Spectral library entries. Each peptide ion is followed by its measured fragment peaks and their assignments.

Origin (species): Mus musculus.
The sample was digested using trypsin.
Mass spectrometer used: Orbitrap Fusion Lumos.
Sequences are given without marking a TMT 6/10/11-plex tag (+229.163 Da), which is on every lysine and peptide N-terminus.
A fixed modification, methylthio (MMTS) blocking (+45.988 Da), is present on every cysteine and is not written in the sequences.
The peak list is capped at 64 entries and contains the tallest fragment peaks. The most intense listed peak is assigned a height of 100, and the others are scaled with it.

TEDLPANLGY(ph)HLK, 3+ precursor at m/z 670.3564
102.055 10 Imm-E
110.071 23 Imm-H
178.324 40
199.071 14
201.123 10
207.087 15
216.042 7 Imm-Y(ph)
227.066 42
227.102 10
229.154 10
230.170 73 whole tag
235.082 61
241.082 13
242.150 8
259.092 14
283.140 17 int. PAN
313.713 29 y3^2+
331.217 8 b1
356.109 31
376.276 97 y1
393.216 10
435.228 8 y4^2+
460.260 10 b2
463.738 22 y5^2+
473.328 25
485.151 11
489.360 61 y2
520.281 13 y6^2+
541.872 8
542.173 9
560.993 13
575.287 80 b3
585.007 8
621.846 9
626.418 41 y3
632.025 10
638.030 60
643.698 7
644.033 23
661.347 10 y9^2+
661.910 20
662.402 24
664.687 21
688.371 100 b4
719.941 9
727.940 11
747.950 8
748.451 12
782.460 18
782.962 28
791.464 11
838.487 8
839.002 13
839.503 30
840.987 17
856.460 24 b6
869.449 10 y4
878.981 9
926.469 38 y5
942.507 7 a7
970.503 40 b7
1140.606 8 b9
1183.697 8
1186.703 10
Reliability: very high, 99%

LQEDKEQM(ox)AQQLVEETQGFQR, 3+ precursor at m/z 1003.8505
120.081 2 Imm-F
175.119 8 y1
176.159 2
178.322 20
230.170 31 whole tag
248.181 3
315.259 9 a1
343.254 13 b1
376.275 6
471.312 5 b2
507.267 4 y4
587.346 4
600.355 4 b3
601.345 6 b6^2+
635.325 3 y5
651.376 8
665.375 13 b7^2+
706.893 7
715.382 15 b4
728.414 3
736.373 9 y6
738.892 3 b8^2+
742.412 6
774.410 3 b9^2+
792.440 3
806.440 9
814.953 4
838.440 5 b10^2+
856.470 2
865.415 10 y7
870.469 12
876.739 4
902.470 5 b11^2+
927.012 6
927.512 8
954.168 4
954.498 8
959.010 3 b12^2+
959.508 4 b12^2+ iso1
965.482 4
971.492 3
976.538 3
976.845 10
982.516 20 precursor-CH4SO^3+
982.850 100
994.458 13 y8
998.179 5 precursor-NH3^3+
1019.274 2
1041.569 2
1051.685 3
1051.882 6
1052.086 6
1052.286 7
1052.484 3
1093.525 13 y9
1116.083 3
1116.584 9
1206.611 7 y10
1302.650 2
1334.667 5 y11
1359.189 2
1386.195 3
1394.706 6
1533.761 3 y13
Reliability: very high, 99%

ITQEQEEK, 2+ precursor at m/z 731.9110
110.071 2
112.087 2
173.149 2
175.119 4
176.159 3
178.324 19
230.170 27 whole tag
247.197 2
248.180 4
273.212 3
284.135 2
285.120 3
301.207 4
315.259 5 a1
343.254 6 b1
344.249 2
372.244 4
376.276 10 y1
444.302 3 b2
471.313 4
473.329 3
505.318 5 y2
540.334 5
572.359 2 b3
573.866 5
610.988 2
611.370 3
617.382 6
634.362 3 y3
652.863 2
655.863 2
661.866 6
664.867 7
673.872 100
682.877 37
691.882 2
701.403 4 b4
706.350 2
712.354 5
712.688 4
718.358 3
722.861 11
722.906 8 precursor-H2O^2+
736.374 3
762.418 4 y4
807.410 3
829.462 2 b5
876.432 3
891.462 2 y5
958.505 3 b6
975.503 2
1019.521 3 y6
1046.537 3
1087.547 2 b7
1120.567 10 y7
1188.605 2
1189.613 3
1191.626 2
1192.614 2
1233.654 3
1287.666 2
1304.685 4
1305.688 11
1308.698 7
Reliability: very high, 99%

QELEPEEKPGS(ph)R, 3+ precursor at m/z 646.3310
175.119 2 y1
176.160 1
178.327 2
230.170 8 whole tag
247.196 1
248.181 1
272.172 2
351.211 1
358.229 2 b1
376.276 2
378.240 4 y5-H3PO4^2+
381.188 1
398.215 3 y4-H3PO4
413.781 1
414.282 1
442.761 3 y6-H3PO4^2+
456.790 2
466.776 1
468.664 1
487.271 4 b2
523.318 1
532.365 2
540.804 1
547.296 1
555.809 12 y8-H3PO4^2+
574.863 1
575.364 6
588.372 4
596.371 8
600.355 3 b3
603.669 3
606.383 1
607.667 5
613.337 4
613.672 100 precursor-H3PO4^3+
619.674 4
620.331 1 y9-H3PO4^2+
637.372 2
676.872 2 y10-H3PO4^2+
701.402 2 a4
707.403 2
713.403 1 int. PEEK
721.401 6 b8^2+
729.398 9 b4
741.394 2 y11-H3PO4^2+
832.431 2
840.941 6
841.441 12
955.494 2 b6
1084.535 2 b7
1110.608 2 y8-H3PO4
1134.623 2
1136.634 2
Reliability: very high, 99%